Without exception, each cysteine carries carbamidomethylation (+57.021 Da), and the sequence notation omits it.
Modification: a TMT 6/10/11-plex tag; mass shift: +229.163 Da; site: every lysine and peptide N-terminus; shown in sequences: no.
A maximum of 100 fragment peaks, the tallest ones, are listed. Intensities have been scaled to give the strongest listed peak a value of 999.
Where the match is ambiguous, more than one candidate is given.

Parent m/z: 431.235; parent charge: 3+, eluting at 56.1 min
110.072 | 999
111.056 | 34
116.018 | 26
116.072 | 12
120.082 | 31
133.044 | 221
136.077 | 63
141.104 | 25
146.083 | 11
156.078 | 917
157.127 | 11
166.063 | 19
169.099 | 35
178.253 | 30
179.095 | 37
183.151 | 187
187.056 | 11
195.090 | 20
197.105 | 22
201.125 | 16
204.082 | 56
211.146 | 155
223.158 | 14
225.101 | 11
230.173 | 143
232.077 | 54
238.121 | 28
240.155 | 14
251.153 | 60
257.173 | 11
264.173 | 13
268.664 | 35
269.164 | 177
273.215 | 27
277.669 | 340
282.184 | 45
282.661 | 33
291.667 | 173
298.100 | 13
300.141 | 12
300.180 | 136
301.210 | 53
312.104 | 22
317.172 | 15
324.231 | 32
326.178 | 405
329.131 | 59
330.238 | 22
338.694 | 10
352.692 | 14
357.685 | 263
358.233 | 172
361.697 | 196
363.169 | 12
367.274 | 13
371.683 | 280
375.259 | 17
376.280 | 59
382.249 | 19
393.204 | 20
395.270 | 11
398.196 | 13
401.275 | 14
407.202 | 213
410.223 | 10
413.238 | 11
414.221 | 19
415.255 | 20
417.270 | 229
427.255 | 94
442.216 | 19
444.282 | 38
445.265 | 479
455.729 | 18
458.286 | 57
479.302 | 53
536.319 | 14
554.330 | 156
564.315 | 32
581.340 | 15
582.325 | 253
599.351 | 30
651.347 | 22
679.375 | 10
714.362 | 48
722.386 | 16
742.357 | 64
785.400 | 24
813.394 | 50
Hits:
1) AGSHCAPLLH, probability 99%
Molecular formula: C53[13C]4H91N16[15N]O15S | Monoisotopic mass: 1290.6706 Da | Protein match: cysteine desulfurase (Dhaf_3910, B8FSD7) | Location: 327-336 | Protein's organism: Desulfitobacterium hafniense | Measured neutral mass: 1290.683 Da
Fragment matches:
156.078 y1
269.164 y2
382.249 y3
479.302 y4
240.155 y4(2+)
301.210 b1
358.233 b2
445.265 b3
582.325 b4
291.667 b4(2+)
742.357 b5
371.683 b5(2+)
813.394 b6
407.202 b6(2+)
455.729 b7(2+)
251.153 y2-H2O
427.255 b3-H2O
564.315 b4-H2O
282.661 b4-H2O(2+)
398.196 b6-H2O(2+)
273.215 a1
330.238 a2
417.270 a3
554.330 a4
714.362 a5
785.400 a6
141.104 int. AP-CO
169.099 int. AP
183.151 int. PL-CO
197.105 int. SH-CO
204.082 int. CA-CO
211.146 int. PL
225.101 int. SH
232.077 int. CA
282.184 int. APL
298.100 int. HC
324.231 int. PLL
329.131 int. CAP
395.270 int. APLL
442.216 int. CAPL
110.072 immonium H
133.044 immonium C(cam)
230.173 whole tag

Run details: The material is from Desulfitobacterium hafniense DCB-2. Recorded for this sample: strain: DCB-2; material: cells; extract: OFF-Gel peptide fraction; fraction: 10. Enzyme: trypsin. Acquired on Orbitrap Fusion Lumos with HCD.